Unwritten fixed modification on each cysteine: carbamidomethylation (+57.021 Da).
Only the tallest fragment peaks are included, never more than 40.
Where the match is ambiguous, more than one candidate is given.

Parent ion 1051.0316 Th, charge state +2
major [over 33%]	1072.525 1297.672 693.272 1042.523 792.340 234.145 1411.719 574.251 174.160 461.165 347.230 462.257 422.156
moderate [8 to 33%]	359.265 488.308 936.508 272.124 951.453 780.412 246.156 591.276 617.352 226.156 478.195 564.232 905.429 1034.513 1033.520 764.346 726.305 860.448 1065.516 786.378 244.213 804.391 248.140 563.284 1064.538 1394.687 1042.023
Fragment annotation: 226.16 PK internal, 234.15 y2, 248.14 a2, 347.23 y3, 461.17 b4-NH3, 462.26 y4, 478.20 b4, 563.28 a5, 574.25 b5-NH3, 591.28 b5, 786.38 b7-H2O, 804.39 b7, 860.45 y8, 1042.02 prec-H2O++, 1042.52 prec-NH3++, 1072.53 y10, 1297.67 y12, 1394.69 y13-NH3, 1411.72 y13
Assignment: QFSDLVNPKPDANNVDISK
How sure: 99%
Other possibilities: none in contention
Theoretical neutral mass: 2100.0487 Da; Mass error: -0.0 ppm; Matched intensity: 53%; Backbone bonds with an ion: 9 of 18; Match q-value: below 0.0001; Protein match: Ras-related protein Rab (EHI_177520, A0A8U0WPU0); Residues: 179-197; Neutral mass: 2100.049 Da

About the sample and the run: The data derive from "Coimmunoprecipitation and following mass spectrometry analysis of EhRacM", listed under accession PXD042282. The sample was taken from Entamoeba histolytica HM-1:IMSS. Sample details: strain: HM-1:IMSS; material: trophozoites; genotype: empty vector (pEhEx-HA mock); treatment: DSP crosslinking; medium: BIS medium; extract: anti-HA co-immunoprecipitation eluate. The enzyme used for digestion was trypsin. The spectra were recorded on Orbitrap Fusion Lumos.